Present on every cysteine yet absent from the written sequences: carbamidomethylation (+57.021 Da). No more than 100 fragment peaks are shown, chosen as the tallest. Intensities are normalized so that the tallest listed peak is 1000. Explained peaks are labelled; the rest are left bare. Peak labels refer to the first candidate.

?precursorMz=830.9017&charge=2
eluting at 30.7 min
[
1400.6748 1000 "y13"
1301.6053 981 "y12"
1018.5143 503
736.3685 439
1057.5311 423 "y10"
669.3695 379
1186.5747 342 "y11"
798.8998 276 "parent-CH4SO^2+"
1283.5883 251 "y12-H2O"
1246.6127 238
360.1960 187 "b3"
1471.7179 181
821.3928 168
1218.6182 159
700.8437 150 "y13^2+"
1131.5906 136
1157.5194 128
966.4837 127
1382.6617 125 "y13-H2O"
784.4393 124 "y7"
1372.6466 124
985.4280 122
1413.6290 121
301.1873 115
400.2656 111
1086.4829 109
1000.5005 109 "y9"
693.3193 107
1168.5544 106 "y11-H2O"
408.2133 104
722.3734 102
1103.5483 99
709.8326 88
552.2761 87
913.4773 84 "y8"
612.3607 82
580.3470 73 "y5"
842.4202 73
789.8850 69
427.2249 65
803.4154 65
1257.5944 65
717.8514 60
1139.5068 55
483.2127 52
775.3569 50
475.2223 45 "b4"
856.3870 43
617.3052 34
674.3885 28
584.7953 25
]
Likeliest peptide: M(ox)IVDEGSEGFGFTKK
Posterior probability: 99%
Mods: oxidation on M1 | Mass error: +4.5 ppm | Bonds covered: 8 of 14

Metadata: Species of origin: Arabidopsis thaliana. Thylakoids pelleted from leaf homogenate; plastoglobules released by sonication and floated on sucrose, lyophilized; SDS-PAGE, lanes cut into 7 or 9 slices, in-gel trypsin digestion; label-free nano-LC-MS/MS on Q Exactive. Sample details: strain: Col-0; time: 2.5 weeks growth; medium: soil, 16 hour photoperiod. Proteins were digested with trypsin. Instrument used: Q Exactive.